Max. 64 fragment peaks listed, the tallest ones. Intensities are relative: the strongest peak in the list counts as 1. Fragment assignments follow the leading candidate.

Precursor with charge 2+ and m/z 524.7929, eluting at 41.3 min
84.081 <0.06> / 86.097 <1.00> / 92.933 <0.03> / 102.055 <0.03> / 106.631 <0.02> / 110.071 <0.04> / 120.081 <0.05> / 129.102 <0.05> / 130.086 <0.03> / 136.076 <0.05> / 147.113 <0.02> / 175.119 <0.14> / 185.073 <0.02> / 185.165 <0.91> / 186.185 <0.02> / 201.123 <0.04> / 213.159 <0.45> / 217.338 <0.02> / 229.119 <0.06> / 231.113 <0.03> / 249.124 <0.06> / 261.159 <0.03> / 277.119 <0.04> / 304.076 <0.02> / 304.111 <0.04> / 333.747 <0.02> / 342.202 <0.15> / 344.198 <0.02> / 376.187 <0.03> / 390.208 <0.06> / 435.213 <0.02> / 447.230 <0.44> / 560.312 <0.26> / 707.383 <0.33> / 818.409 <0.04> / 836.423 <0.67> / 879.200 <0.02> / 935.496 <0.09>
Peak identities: 175.119 y1; 390.208 y3; 447.230 y4; 560.312 y5; 707.383 y6; 836.423 y7; 935.496 y8; 213.159 b2; 342.202 b3; 818.409 y7-18; 185.165 a2; 201.123 int. VE-28; 229.119 int. VE; 249.124 int. EF-28; 261.159 int. FI; 277.119 int. EF; 376.187 int. VEF; 86.097 Imm-L/I; 102.055 Imm-E; 120.081 Imm-F
Peptide matches:
1) IVEFIGSQR, 99%
Mods: none
Monoisotopic mass: 1047.5713 Da
Precursor mass error: -0.0 ppm
Share of listed intensity explained: 90%
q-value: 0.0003

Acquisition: The biological material was derived from Maribacter sp. MAR_2009_72. The sample: strain: MAR_2009_72 (DSM 29384); material: cells; medium: HaHa_100V with 0.3 g/L casamino acids; treatment: galactose; dose: 2 g/L; time: harvest at OD600 0.25. Proteins were digested with trypsin. Fragment spectra were generated by HCD and measured on Q Exactive HF.